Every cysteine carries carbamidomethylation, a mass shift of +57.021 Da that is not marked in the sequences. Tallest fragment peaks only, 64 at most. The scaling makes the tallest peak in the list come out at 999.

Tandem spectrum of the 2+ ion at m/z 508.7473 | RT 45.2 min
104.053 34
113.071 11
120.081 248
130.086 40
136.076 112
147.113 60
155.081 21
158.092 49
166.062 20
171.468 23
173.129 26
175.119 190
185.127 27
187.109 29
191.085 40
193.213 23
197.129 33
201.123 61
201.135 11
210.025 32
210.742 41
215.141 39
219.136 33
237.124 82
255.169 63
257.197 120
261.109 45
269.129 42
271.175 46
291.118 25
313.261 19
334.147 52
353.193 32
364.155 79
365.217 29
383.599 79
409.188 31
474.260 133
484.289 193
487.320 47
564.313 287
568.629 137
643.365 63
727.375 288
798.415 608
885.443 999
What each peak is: 175.119 (y1), 564.313 (y4), 727.375 (y5), 798.415 (y6), 885.443 (y7), 158.092 (y1-NH3), 191.085 (a2), 104.053 (immonium M), 120.081 (immonium F), 136.076 (immonium Y)
Sequence: MSAYELFR (high, 99%)
PTMs: none
Molecular formula: C46H69N11O13S
Monoisotopic mass: 1015.4797 Da
Error: +0.3 ppm
Bond coverage: 5 of 7
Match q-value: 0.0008
Source protein: Amine oxidase domain-containing protein (CHLRE_13g587500v5, A0A2K3D0T7)
Position in protein: 240-247
Taxon: Chlamydomonas reinhardtii
Precursor neutral mass: 1015.480 Da

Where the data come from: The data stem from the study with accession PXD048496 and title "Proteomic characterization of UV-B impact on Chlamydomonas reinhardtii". Sample source (organism): Chlamydomonas reinhardtii. Cells disrupted with glass beads; membrane-enriched pellet solubilized in SDS/Laemmli, stacked in NuPAGE gel, in-gel trypsin digestion; nanoLC-MS/MS on a C18 column with 120-min gradient, Q Exactive HF, label-free. Experimental condition: material: cells, membrane-enriched pellet; treatment: UV-B; time: 16 h; medium: High Salt Medium. Proteins were subjected to digestion with trypsin. These spectra were measured on Q Exactive HF.